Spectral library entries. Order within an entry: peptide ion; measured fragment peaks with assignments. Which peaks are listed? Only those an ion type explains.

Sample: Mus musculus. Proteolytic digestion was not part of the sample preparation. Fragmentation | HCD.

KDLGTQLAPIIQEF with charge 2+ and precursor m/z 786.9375
120.081 87 F immonium
166.087 100 y1
226.119 17 b2-H2O
277.119 97 y2-H2O
295.130 15 y2
324.229 16 int(PII)
371.194 29 int(IQE)
405.178 54 y3-H2O
414.236 17 b4
423.189 23 y3
452.288 25 int(PIIQ)
462.762 28 b9 2+
581.331 20 int(PIIQE)
746.410 32 y6
756.428 24 b7
809.455 16 b8-H2O
827.464 89 b8
1037.602 72 b10
1150.686 41 b11
1278.746 15 b12
ID confidence: 99%

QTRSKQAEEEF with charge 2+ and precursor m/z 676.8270
102.056 15 E immonium
120.081 40 F immonium
166.087 80 y1
173.092 18 int(AE-CO)
201.087 38 int(AE)
213.087 14 b2-NH3
231.098 18 int(EE-CO)
241.082 49 int(EE-H2O)
259.093 54 int(EE)
277.119 95 y2-H2O
295.129 14 y2
330.130 14 int(AEE)
356.691 13 b6-NH3 2+
386.215 15 b3
406.161 13 y3-H2O
456.239 31 b8-H2O 2+
459.173 11 int(AEEE)
465.245 24 b8 2+
473.248 19 b4
520.761 63 b9-H2O 2+
521.253 20 b9-NH3 2+
529.766 34 b9 2+
585.282 65 b10-H2O 2+
594.287 79 b10 2+
601.343 35 b5
667.822 91 precursor-H2O 2+
668.317 100 precursor-NH3 2+
711.391 11 b6-H2O
712.372 15 b6-NH3
729.401 36 b6
772.444 17 a7
800.438 31 b7
929.481 50 b8
1058.524 26 b9
ID confidence: 98%

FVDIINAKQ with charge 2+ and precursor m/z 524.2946
120.081 100 F immonium
130.050 18 y1-NH3
147.077 11 y1
219.150 89 a2
247.144 20 b2
275.172 15 y2
299.172 6 int(INA)
314.183 6 int(NAK)
346.209 7 y3
362.171 20 b3
460.252 11 y4
573.336 10 y5
801.448 20 y7
ID confidence: 99%

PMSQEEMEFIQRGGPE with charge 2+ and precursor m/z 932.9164
120.081 12 F immonium
130.050 9 y1-H2O
201.106 100 a2
216.098 26 int(SQ)
227.103 9 y2-H2O
229.101 69 b2
245.114 60 y2
258.109 10 int(QE)
298.123 10 b3-H2O
316.133 40 b3
345.141 14 int(SQE)
426.182 17 b4-H2O
444.192 26 b4
474.184 9 int(SQEE)
515.258 49 y5
555.224 8 b5-H2O
573.235 31 b5
625.306 11 y6-H2O
626.290 12 y6-NH3
643.317 61 y6
684.268 9 b6-H2O
702.278 26 b6
756.401 55 y7
833.319 11 b7
903.470 74 y8
923.911 21 precursor-H2O 2+
962.362 14 b8
1032.513 54 y9
1109.430 11 b9
1163.554 55 y10
1292.597 43 y11
1421.641 31 y12
1549.699 10 y13
1620.720 10 b14
1636.732 45 y14
ID confidence: 99%